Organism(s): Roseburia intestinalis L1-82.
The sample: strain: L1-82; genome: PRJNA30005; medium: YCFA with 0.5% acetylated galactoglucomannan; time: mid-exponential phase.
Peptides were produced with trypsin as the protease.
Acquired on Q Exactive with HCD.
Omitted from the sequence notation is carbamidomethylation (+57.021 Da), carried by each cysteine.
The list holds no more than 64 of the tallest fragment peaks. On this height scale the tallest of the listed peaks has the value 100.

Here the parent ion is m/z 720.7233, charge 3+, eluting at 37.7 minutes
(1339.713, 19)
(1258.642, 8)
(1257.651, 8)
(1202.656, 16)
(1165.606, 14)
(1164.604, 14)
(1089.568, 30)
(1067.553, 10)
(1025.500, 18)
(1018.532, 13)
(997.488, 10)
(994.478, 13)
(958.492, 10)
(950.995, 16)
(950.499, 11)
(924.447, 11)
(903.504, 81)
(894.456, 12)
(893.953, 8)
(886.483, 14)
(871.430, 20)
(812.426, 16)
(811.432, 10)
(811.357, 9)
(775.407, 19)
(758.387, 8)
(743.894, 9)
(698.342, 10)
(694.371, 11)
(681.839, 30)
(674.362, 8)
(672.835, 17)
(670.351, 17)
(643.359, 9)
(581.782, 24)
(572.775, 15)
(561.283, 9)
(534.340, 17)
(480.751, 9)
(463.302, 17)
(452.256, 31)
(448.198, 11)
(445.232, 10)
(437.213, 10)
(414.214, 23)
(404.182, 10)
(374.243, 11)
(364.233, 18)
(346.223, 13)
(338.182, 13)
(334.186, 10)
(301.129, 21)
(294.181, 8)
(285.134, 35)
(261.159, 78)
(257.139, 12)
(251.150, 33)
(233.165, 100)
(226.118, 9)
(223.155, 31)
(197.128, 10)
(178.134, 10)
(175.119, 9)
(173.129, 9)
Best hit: FLLYHFHIADPIRFENK
Confidence: 99%
Modifications: none | Calculated mass: 2159.1316 Da | Error: +7.6 ppm | Explained intensity: 61% | Neutral mass: 2159.148 Da | Stretches of unproven order: F1-L2, P11-E15, N16-K17
Peaks accounted for:
  903.504 y7
  452.256 y7++
  1018.532 y8
  1089.568 y9
  1202.656 y10
  1339.713 y11
  743.894 y12++
  812.426 y13++
  893.953 y14++
  261.159 b2
  374.243 b3
  674.362 b5
  958.492 b7
  1257.651 b10
  950.499 b15++
  338.182 y5-H2O++
  886.483 y7-NH3
  233.165 a2
  223.155 int. HI-CO
  251.150 int. HI
  257.139 int. HF-CO
  285.134 int. HF
  301.129 int. YH
  414.214 int. LYH
  437.213 int. HIAD
  448.198 int. YHF
  561.283 int. LYHF
  643.359 int. PIRFE
  894.456 y14++ isotope
  950.995 b15++ isotope